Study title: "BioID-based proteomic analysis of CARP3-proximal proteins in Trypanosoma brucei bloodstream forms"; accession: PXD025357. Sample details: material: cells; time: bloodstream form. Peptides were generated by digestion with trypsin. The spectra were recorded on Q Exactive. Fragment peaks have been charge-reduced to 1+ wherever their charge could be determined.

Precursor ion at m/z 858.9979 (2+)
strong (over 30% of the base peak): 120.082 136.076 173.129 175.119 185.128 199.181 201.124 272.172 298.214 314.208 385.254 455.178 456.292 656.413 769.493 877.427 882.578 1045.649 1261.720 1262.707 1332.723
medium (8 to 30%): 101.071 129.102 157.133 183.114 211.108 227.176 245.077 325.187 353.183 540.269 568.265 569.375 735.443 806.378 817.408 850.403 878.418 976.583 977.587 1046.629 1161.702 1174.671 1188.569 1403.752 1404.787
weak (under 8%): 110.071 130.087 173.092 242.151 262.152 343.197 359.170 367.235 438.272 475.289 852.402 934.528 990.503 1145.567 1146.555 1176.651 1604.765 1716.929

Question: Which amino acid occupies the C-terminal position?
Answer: Arginine (R)

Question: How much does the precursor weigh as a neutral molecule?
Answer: The calculation (m/z − 1.00728) × 2 returns 1715.981 Da.

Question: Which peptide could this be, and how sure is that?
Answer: TVLAASEYLLSIALPR
P(correct): 99%

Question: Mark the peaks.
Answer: 175.119 -> y1; 272.172 -> y2; 385.254 -> y3; 456.292 -> y4; 569.375 -> y5; 656.413 -> y6; 769.493 -> y7; 882.578 -> y8; 1045.649 -> y9; 1174.671 -> y10; 201.124 -> b2; 314.208 -> b3; 1261.720 -> b12; 1332.723 -> b13; 183.114 -> b2-H2O; 367.235 -> b4-H2O; 438.272 -> b5-H2O; 817.408 -> b8-H2O; 173.129 -> a2; 157.133 -> int LA-CO; 185.128 -> int LA; 199.181 -> int LL-CO; 227.176 -> int LL; 298.214 -> int IAL; 343.197 -> int LAAS; 136.076 -> Imm-Y

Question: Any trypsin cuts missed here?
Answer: None present.